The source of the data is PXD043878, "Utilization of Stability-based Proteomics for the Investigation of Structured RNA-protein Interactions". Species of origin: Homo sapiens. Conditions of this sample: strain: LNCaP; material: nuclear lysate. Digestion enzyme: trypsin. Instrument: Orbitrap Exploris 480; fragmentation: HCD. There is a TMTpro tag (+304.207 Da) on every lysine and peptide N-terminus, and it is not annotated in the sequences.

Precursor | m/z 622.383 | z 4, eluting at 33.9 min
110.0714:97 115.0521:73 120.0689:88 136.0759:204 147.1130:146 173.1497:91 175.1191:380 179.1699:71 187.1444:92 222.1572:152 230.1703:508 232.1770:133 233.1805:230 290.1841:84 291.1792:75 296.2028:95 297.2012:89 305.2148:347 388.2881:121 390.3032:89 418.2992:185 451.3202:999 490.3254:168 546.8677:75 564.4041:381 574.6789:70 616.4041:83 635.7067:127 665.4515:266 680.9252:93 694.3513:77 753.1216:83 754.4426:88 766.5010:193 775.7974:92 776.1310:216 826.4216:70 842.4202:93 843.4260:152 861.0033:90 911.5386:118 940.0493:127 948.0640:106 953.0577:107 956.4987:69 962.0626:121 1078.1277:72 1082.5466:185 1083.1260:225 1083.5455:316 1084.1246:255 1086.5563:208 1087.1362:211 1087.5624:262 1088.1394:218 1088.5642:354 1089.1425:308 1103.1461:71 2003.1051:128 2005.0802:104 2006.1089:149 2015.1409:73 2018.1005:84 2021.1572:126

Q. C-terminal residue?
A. K, that is, lysine.

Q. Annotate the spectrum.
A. 451.3202 y1 | 564.4041 y2 | 305.2148 tag ion | 665.4515 y3 | 766.5010 y4 | 418.2992 b1 | 490.3254 b3++ | 962.0626 b11++ | 911.5386 b10++ | 953.0577 b11-H2O++ | 680.9252 b6-NH3++ | 390.3032 a1 | 754.4426 y10++ | 616.4041 b5-NH3++ | 546.8677 b4++

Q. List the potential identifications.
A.
#1 IKELRENTQTTIK	firm

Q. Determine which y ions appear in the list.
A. y1, y2, y3, y4 and y10.